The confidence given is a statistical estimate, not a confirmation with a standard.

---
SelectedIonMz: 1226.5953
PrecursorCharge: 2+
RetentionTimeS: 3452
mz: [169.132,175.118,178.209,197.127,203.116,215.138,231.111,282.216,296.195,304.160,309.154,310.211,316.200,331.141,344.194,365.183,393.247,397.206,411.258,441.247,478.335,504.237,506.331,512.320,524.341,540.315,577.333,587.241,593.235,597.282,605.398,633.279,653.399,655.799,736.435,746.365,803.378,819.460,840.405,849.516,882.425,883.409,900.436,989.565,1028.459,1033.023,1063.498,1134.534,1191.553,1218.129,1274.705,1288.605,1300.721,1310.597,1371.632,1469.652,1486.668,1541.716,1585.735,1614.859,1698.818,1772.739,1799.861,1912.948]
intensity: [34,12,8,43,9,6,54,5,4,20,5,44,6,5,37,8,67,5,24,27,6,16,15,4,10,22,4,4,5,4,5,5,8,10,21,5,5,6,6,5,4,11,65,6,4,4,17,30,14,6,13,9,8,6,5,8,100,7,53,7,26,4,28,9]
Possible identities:
1. MAQFDMNPQTIADGILELVSMK (prob. 90%)
Modified residues: none | Molecular formula: C106H174N26O34S3 | Calculated mass: 2451.1848 Da | Error: -3.6 ppm | Intensity explained: 4% | Bond coverage: 7 of 21 | Source protein: Short-chain dehydrogenase/reductase SDR (Fjoh_3192, A5FF05) | Residues: 226-247 | Neutral mass: 2451.176 Da | Order not shown by the fragments: M1-Q3, F4-D5, M6-N7, P8-D13, G14-I15, L16-E17, L18-V19, S20-K22
Peak annotations:
331.141 → b3
365.183 → y3
577.333 → y5
593.235 → b5
819.460 → y7
989.565 → y9
1614.859 → y15

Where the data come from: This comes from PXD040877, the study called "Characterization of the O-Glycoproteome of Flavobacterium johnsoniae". The sample is from Flavobacterium johnsoniae UW101. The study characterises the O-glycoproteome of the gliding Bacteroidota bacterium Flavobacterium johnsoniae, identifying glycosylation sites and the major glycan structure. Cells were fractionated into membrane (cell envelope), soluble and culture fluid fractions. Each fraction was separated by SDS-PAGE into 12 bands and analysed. The sample: strain: UW101; material: soluble fraction; extract: SDS-PAGE gel bands, trypsin digest. Digestion enzyme: trypsin. The instrument was Orbitrap Fusion Lumos.